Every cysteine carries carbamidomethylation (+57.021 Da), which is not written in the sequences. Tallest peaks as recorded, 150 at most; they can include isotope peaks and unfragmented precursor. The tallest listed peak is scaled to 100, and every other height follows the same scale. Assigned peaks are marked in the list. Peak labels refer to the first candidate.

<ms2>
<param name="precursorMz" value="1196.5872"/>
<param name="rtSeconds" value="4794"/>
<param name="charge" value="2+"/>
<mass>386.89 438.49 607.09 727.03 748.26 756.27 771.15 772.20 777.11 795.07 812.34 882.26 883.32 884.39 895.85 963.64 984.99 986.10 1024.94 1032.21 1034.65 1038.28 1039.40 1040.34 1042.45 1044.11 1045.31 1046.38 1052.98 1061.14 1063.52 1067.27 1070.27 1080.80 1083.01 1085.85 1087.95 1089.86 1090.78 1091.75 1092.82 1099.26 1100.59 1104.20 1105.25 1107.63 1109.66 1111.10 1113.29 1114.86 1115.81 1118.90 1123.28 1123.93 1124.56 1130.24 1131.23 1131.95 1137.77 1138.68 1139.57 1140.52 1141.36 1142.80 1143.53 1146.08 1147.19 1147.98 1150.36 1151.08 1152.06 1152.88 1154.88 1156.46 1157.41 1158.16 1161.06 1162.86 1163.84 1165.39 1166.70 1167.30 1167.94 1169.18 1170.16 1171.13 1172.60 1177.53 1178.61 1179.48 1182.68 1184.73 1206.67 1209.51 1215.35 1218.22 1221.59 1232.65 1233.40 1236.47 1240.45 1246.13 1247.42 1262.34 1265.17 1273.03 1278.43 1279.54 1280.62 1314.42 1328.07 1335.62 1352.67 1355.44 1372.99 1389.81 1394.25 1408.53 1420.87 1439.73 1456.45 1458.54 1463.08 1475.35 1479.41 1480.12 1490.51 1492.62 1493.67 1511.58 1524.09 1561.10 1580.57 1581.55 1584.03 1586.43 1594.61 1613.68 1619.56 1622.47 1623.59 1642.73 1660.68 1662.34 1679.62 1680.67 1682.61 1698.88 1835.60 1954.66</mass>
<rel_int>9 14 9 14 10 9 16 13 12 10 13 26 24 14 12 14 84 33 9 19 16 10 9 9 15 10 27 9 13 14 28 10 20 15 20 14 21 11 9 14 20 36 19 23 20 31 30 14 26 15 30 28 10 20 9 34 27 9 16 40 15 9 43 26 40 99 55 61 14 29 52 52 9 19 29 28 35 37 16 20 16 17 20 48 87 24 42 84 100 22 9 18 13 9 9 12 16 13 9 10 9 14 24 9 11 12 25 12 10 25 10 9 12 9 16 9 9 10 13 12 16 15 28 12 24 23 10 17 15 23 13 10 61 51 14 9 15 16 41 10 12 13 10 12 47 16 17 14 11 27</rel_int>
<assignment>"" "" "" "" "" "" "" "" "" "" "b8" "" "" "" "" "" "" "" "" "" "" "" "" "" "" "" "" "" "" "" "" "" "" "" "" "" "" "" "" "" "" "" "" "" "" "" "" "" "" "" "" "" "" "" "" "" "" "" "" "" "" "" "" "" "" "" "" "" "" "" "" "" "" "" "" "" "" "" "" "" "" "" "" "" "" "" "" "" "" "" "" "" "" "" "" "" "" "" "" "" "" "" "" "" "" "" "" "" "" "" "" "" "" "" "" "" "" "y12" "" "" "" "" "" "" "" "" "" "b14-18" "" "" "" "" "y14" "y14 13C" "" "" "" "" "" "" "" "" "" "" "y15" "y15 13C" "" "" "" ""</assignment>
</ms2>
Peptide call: NIDGEALVGN(+0.98)ESFYPVFTPPPK
Probability correct: 65%
Competing matches: anything else (35%)

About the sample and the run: Cleavage enzyme: trypsin. How were the ions fragmented? By CID. Fragment m/z values are accurate only to about 0.5.